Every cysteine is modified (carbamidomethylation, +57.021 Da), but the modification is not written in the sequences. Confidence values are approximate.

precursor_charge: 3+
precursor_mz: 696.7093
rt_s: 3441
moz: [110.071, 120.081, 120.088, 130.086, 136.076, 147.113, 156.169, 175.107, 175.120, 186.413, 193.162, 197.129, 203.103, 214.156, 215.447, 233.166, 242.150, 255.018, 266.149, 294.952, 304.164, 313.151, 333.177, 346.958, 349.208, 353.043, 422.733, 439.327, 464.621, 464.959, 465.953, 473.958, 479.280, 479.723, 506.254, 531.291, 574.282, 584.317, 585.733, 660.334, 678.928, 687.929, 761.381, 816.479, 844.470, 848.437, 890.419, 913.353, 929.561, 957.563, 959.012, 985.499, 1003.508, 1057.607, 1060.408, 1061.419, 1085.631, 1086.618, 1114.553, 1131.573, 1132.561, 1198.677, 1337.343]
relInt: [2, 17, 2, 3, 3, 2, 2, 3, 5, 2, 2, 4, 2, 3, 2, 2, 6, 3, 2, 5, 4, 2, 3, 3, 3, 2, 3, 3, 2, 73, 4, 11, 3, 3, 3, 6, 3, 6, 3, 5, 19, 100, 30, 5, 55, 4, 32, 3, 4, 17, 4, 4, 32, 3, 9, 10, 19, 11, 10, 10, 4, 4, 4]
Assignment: IRNAELFLQLETEQVER
Est. probability: 0.99
Lower-ranked matches: -
PTMs: none; Precursor mass error: +2.4 ppm; Bond coverage: 11 of 16; From protein: Sin3 histone deacetylase corepressor complex component SDS3 (SUDS3, Q9H7L9); Protein's organism: Homo sapiens; Precursor neutral mass: 2087.106 Da
Assignments:
mz,ion
120.081,immonium F
175.120,y1
214.156,internal LQ-CO
242.150,internal LQ
266.149,y4++
304.164,y2
349.208,b6++
422.733,b7++
479.280,b8++
531.291,y4
584.317,b5
660.334,y5
761.381,y6
816.479,a7
844.470,b7
890.419,y7
929.561,a8
957.563,b8
985.499,y8-H2O
1003.508,y8
1085.631,b9
1114.553,y9-NH3
1131.573,y9

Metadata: The sample under study is from Homo sapiens. Digest: trypsin. Fragmentation = HCD.